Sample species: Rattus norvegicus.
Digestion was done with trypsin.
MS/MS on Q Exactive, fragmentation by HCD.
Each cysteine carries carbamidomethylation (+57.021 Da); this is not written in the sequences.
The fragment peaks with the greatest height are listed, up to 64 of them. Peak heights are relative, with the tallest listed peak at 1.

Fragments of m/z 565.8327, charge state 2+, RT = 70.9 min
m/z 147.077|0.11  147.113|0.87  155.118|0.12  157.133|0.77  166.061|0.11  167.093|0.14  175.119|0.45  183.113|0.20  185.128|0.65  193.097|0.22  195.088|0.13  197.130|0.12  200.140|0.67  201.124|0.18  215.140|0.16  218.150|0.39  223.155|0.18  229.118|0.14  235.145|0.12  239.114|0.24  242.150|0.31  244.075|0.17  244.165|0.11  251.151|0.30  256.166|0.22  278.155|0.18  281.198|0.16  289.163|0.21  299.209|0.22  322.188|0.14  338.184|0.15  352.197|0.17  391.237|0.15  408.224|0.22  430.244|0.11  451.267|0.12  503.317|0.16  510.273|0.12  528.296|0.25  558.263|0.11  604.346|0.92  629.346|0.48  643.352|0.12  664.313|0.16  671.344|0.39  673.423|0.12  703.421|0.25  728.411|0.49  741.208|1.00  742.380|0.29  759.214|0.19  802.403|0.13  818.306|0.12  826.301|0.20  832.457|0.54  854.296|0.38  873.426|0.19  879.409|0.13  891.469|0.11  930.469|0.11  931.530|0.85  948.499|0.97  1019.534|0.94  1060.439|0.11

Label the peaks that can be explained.
604.346 (y6), 147.113 (y1), 931.530 (y9), 200.140 (b2), 832.457 (y8), 703.421 (y7), 408.224 (y4), 299.209 (b3), 183.113 (b2-NH3), 281.198 (b3-H2O)

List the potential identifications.
AKVEVPVGGFK (99%)

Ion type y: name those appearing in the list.
y1, y4, y6, y7, y8 and y9.

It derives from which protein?
Plectin (Plec, P30427), residues 3377 to 3387; it is shared, with other genes numbering 1.

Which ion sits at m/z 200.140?
Ion: b2. m/z: 200.140. Corresponds to the first 2 residues (AK), charge 1+.